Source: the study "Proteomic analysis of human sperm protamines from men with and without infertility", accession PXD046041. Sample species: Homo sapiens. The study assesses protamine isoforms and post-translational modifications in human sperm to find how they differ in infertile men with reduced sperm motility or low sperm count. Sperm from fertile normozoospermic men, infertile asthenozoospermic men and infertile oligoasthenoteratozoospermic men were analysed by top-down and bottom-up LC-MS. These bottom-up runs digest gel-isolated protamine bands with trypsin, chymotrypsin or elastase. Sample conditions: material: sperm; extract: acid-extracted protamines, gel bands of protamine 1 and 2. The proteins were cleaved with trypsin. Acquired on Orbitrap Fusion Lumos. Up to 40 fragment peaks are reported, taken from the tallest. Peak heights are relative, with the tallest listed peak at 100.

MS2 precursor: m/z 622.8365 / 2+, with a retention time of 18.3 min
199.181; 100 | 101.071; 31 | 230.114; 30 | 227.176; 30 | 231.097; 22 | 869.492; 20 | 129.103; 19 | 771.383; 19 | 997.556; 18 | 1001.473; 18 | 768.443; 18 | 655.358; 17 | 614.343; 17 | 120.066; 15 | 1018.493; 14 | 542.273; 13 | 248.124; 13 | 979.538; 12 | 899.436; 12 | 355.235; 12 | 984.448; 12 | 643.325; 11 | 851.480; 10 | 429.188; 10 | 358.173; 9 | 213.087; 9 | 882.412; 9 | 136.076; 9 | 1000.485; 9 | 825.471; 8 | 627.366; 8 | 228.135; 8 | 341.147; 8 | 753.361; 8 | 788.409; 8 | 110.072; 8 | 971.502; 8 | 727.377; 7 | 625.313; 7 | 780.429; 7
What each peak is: 120.066 y1; 248.124 y2; 727.377 y6; 1018.493 y8; 227.176 b2; 355.235 b3; 655.358 b5; 768.443 b6; 869.492 b7; 997.556 b8; 230.114 y2-H2O; 231.097 y2-NH3; 358.173 y3-H2O; 1000.485 y8-H2O; 1001.473 y8-NH3; 851.480 b7-H2O; 979.538 b8-H2O; 199.181 a2; 627.366 a5; 429.188 int(QYH); 542.273 int(IQYH); 101.071 immonium Q; 110.072 immonium H; 136.076 immonium Y
Candidate sequences:
1) LIQYHLTQQT | 99%
Share of listed intensity explained: 73%
Cleavages seen: 8 of 9
Source protein: A-kinase anchor protein 4 (AKAP4, Q5JQC9)
Measured neutral mass: 1243.658 Da
Order taken from the database: none